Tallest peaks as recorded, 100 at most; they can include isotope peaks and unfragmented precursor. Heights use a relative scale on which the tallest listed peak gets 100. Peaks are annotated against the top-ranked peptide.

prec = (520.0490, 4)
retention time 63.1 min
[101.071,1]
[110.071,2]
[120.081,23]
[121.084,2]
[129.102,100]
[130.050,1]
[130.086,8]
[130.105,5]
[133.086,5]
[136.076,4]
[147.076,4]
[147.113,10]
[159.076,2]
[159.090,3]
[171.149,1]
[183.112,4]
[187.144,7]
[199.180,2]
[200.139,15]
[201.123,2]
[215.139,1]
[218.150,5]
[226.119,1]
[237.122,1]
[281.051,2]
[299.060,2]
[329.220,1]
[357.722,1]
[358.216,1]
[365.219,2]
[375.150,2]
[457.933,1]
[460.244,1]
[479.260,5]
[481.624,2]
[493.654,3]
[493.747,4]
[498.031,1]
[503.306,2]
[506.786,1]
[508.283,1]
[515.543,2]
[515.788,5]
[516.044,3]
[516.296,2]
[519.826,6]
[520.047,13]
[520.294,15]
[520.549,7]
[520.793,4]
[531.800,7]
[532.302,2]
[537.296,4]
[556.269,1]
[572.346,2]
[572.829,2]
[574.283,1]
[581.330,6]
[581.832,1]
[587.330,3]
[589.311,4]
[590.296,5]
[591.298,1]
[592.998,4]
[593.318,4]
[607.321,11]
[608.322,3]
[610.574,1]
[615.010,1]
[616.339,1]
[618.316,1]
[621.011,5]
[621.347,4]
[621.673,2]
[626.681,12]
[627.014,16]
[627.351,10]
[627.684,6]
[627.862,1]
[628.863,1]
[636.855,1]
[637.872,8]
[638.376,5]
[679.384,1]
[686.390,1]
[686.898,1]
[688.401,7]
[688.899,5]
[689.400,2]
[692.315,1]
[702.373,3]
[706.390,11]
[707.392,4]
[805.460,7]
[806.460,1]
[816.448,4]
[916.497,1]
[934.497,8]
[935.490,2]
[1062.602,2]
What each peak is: 101.071 immonium Q | 120.081 immonium F | 121.084 immonium F iso1 | 129.102 y1-H2O | 130.086 y1-NH3 | 130.105 y1-H2O iso1 | 147.113 y1 | 159.076 int(TG) | 183.112 y3²⁺ | 187.144 int(TL-CO) | 200.139 b2 | 201.123 y2-NH3 | 215.139 int(TL) | 218.150 y2 | 358.216 b4 | 365.219 y3 | 375.150 int(TGTD) | 457.933 b13³⁺ | 479.260 y4 | 508.283 b10²⁺ | 515.543 prec-H2O⁴⁺ | 515.788 prec-NH3⁴⁺ | 520.047 prec⁴⁺ | 520.294 prec⁴⁺ iso1 | 520.549 prec⁴⁺ iso2 | 531.800 y9²⁺ | 532.302 y9²⁺ iso1 | 556.269 b6-H2O | 572.346 b11²⁺ | 572.829 y10-NH3²⁺ | 574.283 b6 | 581.330 y10²⁺ | 581.832 y10²⁺ iso1 | 590.296 y5-NH3 | 591.298 y5-NH3 iso1 | 592.998 y16³⁺ | 607.321 y5 | 608.322 y5 iso1 | 626.681 y17³⁺ | 627.014 y17³⁺ iso1 | 627.351 y17³⁺ iso2 | 627.684 y17³⁺ iso3 | 627.862 b12-H2O²⁺ | 628.863 y11-H2O²⁺ | 636.855 b12²⁺ | 637.872 y11²⁺ | 638.376 y11²⁺ iso1 | 679.384 y12-H2O²⁺ | 686.390 b13²⁺ | 686.898 b13²⁺ iso1 | 688.401 y12²⁺ | 688.899 y12²⁺ iso1 | 689.400 y12²⁺ iso2 | 702.373 b7 | 706.390 y6 | 707.392 y6 iso1 | 805.460 y7 | 806.460 y7 iso1 | 916.497 b9 | 934.497 y8 | 1062.602 y9
Possible identities: {"AKTGTDKTLVKEVVQNFAK": "99%"}
Molecular formula: C92H157N25O29 | Theoretical neutral mass: 2076.1579 Da | Precursor error: +4.3 ppm | Backbone bonds with an ion: 16 of 18 | From protein: Coactosin-like protein (COTL1, Q14019) | Residues: 92-110 | Protein's organism: Homo sapiens | Neutral mass: 2076.167 Da | Residues the ladder does not order: A1-K2, T5-D6

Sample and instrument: The sample originates from Homo sapiens. The sample: clinical group: acute myeloid leukemia; method: Q Exactive LC-MS/MS. Enzyme used for proteolysis: trypsin. Fragmentation used: HCD.